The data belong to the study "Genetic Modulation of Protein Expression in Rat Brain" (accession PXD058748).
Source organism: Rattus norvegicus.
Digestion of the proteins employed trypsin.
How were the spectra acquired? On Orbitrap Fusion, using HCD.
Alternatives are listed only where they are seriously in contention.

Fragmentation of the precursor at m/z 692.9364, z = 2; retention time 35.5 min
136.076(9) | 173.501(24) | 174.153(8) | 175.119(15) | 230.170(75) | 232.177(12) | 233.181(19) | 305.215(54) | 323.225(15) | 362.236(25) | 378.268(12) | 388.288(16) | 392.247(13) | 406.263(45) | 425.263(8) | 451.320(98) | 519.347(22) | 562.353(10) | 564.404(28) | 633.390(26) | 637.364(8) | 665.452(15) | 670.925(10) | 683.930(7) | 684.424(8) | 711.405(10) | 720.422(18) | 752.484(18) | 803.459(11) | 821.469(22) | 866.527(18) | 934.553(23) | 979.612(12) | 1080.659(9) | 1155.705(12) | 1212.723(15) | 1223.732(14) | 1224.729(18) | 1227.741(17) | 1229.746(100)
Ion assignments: 451.320 -> y1, 564.404 -> y2, 665.452 -> y3, 752.484 -> y4, 866.527 -> y5, 979.612 -> y6, 406.263 -> b1, 519.347 -> b2, 633.390 -> b3, 720.422 -> b4, 821.469 -> b5, 934.553 -> b6, 803.459 -> b5-H2O, 378.268 -> a1, 683.930 -> prec-H2O^2, 684.424 -> prec-NH3^2, 305.215 -> intact tag
Best hit: [+304.2071]-TLNSTLK[+304.2071]
Est. probability: 50%
Close rivals: [+304.2071]-TINSTLK[+304.2071], probability 50%
The I/L forms fit the peaks equally well.
Precursor neutral mass: 1383.858 Da